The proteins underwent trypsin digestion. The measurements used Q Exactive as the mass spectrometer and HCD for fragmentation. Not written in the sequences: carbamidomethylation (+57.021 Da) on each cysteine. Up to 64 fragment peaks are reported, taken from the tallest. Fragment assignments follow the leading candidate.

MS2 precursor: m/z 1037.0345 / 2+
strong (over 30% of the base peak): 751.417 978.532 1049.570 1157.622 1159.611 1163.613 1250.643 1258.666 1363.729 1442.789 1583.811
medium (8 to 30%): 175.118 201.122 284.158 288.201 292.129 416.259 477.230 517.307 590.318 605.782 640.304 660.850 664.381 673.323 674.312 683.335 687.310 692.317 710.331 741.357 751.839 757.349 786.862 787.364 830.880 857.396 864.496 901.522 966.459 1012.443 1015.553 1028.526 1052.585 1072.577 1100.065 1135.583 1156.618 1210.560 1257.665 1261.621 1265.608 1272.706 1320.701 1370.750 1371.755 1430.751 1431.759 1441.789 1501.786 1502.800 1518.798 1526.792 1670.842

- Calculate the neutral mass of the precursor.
  2072.054 Da; that is (m/z − 1.00728) times 2.

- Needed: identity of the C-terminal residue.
  Arginine, written R.

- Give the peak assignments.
  175.118 [y1+], 201.122 [b2+], 284.158 [b3-H2O+], 288.201 [y2+], 416.259 [y3+], 517.307 [y4+], 664.381 [y5+], 692.317 [b7-H2O+], 710.331 [b7+], 864.496 [y7+], 978.532 [y8+], 1028.526 [p-NH3++], 1049.570 [y9+], 1163.613 [y10+], 1250.643 [y11+], 1363.729 [y12+], 1526.792 [y13+], 1583.811 [y14+], 1670.842 [y15+]

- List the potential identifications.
  LSTTSGYLSNANLSFTQLR (confidence 0.99)

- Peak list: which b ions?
  b2 and b7.

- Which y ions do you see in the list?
  y1, y2, y3, y4, y5, y7, y8, y9, y10, y11, y12, y13, y14 and y15.

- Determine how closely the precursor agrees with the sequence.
  The computed m/z is 1037.0342; the error is therefore +0.3 ppm.

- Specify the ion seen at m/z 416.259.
  m/z 416.259 is y3+: the last 3 residues (QLR), charge 1+.